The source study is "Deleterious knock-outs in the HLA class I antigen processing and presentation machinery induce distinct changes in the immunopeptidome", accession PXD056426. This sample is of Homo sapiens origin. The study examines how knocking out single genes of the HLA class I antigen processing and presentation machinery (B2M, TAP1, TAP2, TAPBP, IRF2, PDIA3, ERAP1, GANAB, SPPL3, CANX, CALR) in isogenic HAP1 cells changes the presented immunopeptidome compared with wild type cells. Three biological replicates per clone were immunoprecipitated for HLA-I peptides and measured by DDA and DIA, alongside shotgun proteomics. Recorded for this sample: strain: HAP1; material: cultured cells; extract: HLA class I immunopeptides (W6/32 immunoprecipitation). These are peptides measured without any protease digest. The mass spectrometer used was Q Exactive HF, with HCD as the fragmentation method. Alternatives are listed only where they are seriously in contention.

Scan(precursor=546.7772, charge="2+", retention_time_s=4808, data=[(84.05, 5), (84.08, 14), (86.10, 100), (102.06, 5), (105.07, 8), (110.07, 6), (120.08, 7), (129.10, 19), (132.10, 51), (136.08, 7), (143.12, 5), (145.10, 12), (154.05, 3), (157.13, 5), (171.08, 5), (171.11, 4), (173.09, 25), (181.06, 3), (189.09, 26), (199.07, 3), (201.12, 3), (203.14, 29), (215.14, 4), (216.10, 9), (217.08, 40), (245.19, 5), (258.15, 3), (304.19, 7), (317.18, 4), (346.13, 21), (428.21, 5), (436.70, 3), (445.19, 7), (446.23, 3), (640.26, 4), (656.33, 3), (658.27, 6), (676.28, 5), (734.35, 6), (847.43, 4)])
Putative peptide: SEEVSSGITAL [confident]
Modified residues: none | Share of listed intensity explained: 74% | Backbone bonds with an ion: 7 of 10 | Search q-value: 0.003 | From protein: Sterol regulatory element-binding protein cleavage-activating protein (SCAP, Q12770) | Residues: 1003-1013 | Measured neutral mass: 1091.540 Da
Annotated peaks: 132.10 y1, 203.14 y2, 304.19 y3, 217.08 b2, 346.13 b3, 445.19 b4, 676.28 b7, 199.07 b2-H2O, 658.27 b7-H2O, 189.09 a2, 143.12 internal GI-CO, 145.10 internal TA-CO, 171.11 internal GI, 173.09 internal TA, 215.14 internal IT, 258.15 internal SGI, 84.05 E-H2O immonium, 86.10 L/I immonium, 102.06 E immonium